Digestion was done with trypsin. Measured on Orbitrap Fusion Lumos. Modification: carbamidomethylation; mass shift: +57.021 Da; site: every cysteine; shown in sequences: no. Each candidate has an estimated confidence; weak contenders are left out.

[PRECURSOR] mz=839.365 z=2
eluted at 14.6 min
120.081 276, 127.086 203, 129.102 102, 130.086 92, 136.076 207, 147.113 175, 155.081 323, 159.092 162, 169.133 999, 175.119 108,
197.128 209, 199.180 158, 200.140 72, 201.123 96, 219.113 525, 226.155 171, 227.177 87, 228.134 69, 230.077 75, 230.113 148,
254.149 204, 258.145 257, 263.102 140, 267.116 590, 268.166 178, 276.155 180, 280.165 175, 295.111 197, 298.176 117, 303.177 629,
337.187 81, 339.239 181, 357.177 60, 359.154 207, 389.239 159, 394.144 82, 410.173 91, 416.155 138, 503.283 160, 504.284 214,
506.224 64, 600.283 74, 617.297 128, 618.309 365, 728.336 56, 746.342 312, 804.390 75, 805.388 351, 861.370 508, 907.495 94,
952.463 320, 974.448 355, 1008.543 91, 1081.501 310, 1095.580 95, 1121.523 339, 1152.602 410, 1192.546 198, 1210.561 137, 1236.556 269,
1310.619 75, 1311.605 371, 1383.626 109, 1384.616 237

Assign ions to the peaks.
y1 +R 175.12, y2 +Q 303.18, y5 +QAD 617.30, y6 +E 746.34, y7 +D 861.37, y8 +L 974.45, y9 +F 1121.52, y10 +D 1236.56, y11 +F 1383.63, b2 +YM 295.11, y6-H2O 728.34, a2 267.12, int MFD 394.14, int FDF 410.17, Imm-F 120.08, Imm-Y 136.08

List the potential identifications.
YMFDFLDEQADQR
Est. probability: 0.99

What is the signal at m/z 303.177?
For m/z 303.177, the assignment is y2: the last 2 residues (QR), charge 1+.